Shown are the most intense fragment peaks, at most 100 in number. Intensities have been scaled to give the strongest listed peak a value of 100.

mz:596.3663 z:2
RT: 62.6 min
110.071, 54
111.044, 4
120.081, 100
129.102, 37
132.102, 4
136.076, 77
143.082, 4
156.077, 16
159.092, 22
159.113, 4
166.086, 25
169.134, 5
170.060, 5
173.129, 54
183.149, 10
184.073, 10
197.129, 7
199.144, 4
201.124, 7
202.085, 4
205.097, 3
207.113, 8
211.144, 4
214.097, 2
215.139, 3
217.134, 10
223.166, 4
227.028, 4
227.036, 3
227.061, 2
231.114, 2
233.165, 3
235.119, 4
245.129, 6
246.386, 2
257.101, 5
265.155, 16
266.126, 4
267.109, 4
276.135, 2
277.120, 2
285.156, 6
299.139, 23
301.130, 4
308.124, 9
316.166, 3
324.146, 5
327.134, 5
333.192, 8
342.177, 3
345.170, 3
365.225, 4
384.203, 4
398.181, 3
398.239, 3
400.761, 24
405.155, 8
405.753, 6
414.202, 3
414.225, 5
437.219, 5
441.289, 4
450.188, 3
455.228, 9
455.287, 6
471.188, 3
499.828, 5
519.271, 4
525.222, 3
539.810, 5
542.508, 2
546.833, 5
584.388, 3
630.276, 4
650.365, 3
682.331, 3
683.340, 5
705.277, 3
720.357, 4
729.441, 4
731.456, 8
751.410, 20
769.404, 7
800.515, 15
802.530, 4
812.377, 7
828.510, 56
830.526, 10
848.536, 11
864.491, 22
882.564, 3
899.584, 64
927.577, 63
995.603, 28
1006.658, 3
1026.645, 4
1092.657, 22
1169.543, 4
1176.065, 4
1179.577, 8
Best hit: VPFKRLSVVF (very high, 99%)
Mods: none
Precursor error: +0.4 ppm
Explained intensity: 40%
Protein's organism: Homo sapiens
Fragment annotation: {"120.081": "F immonium", "166.086": "y1", "169.134": "a2", "197.129": "b2", "265.155": "y2", "405.753": "b7-H2O++", "455.287": "b8-H2O++", "546.833": "y9++", "729.441": "internal PFKRLS", "800.515": "a7", "828.510": "b7", "830.526": "y7-H2O", "848.536": "y7", "899.584": "a8", "927.577": "b8", "995.603": "y8", "1026.645": "b9", "1092.657": "y9"}

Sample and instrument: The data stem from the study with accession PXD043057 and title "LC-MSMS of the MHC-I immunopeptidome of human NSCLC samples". Sample: Homo sapiens. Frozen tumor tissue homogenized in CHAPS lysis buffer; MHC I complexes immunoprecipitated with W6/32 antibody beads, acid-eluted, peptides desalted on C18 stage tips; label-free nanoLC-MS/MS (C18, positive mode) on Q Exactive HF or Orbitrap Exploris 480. Sample details: material: lung tumor tissue; clinical group: non-small cell lung carcinoma; extract: MHC class I immunoprecipitation (W6/32), eluted peptides. No protease was added before measurement.